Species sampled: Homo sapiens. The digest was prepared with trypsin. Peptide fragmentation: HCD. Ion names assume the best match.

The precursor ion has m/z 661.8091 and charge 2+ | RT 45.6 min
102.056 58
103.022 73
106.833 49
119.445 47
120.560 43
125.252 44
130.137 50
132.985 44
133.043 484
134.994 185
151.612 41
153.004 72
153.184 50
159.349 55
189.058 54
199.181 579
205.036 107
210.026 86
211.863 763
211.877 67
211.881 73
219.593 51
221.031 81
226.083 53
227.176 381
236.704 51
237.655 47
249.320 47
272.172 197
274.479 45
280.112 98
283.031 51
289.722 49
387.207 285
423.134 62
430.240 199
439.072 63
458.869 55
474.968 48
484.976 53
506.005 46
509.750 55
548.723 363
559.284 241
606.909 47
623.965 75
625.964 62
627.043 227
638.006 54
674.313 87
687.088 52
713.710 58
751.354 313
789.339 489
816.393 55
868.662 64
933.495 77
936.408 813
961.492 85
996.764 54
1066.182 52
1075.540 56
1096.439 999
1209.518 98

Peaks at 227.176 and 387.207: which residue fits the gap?
gap=160.031; residue=cysteine (C) with carbamidomethylation; residue mass=160.031

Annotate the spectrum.
272.17 y2 +PR | 430.24 y4 +GT | 559.28 y5 +E | 674.31 y6 +D | 789.34 y7 +D | 936.41 y8 +F | 1096.44 y9 +C[Carbamidomethyl] | 548.72 y9^2 | 1209.52 y10 +L | 227.18 b2 +LL | 387.21 b3 +C[Carbamidomethyl] | 199.18 a2 | 423.13 internal C[Carbamidomethyl]FD | 102.06 imm E | 133.04 imm C(cam)

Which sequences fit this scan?
LLC[Carbamidomethyl]FDDEGTPR
Match probability: 99%